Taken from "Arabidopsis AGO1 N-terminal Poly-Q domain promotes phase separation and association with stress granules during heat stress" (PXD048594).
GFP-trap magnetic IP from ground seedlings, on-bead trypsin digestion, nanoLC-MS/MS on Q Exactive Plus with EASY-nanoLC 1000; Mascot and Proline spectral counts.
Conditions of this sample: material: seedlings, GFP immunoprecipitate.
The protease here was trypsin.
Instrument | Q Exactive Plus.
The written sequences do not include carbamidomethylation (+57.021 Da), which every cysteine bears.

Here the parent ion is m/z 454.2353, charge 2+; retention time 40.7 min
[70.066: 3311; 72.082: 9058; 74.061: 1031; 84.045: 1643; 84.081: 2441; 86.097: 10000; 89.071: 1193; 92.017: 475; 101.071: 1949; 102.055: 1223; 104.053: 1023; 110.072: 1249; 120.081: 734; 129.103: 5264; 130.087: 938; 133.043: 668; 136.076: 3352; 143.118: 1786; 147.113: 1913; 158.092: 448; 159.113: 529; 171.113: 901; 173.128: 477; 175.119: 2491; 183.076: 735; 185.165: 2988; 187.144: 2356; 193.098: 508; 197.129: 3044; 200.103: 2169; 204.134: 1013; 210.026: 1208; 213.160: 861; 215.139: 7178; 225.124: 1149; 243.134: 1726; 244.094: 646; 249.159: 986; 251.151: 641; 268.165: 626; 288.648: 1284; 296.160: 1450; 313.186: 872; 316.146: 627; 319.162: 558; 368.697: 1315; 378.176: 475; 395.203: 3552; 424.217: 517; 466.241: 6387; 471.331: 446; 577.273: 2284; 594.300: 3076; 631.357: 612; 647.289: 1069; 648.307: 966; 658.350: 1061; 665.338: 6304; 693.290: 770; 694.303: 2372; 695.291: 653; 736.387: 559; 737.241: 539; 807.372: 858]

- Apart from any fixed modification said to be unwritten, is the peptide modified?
  No, none.

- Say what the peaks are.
  175.12 (y1) | 395.20 (y3) | 466.24 (y4) | 594.30 (y5) | 665.34 (y6) | 243.13 (b2) | 158.09 (y1-NH3) | 378.18 (y3-NH3) | 577.27 (y5-NH3) | 648.31 (y6-NH3) | 225.12 (b2-H2O) | 296.16 (b3-H2O) | 424.22 (b4-H2O) | 102.06 (a1) | 215.14 (a2) | 200.10 (int AQ) | 313.19 (int LAQ) | 84.05 (Imm-E-H2O) | 86.10 (Imm-L/I) | 101.07 (Imm-Q) | 136.08 (Imm-Y)

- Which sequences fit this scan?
  ELAQAGYR
Posterior probability: 0.99
Alternatives: none found

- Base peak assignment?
  The peak at m/z 86.097 is Imm-L/I: the immonium ion of leucine or isoleucine.

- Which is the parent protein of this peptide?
  Rhodanese-like domain-containing protein 15, chloroplastic (STR15, Q38853), residues 80 to 87; number of other genes with the same peptide: 2.

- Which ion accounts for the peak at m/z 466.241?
  You are looking at y4 at m/z 466.241, which corresponds to the last 4 residues (AGYR), charge 1+.

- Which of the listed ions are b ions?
  b2.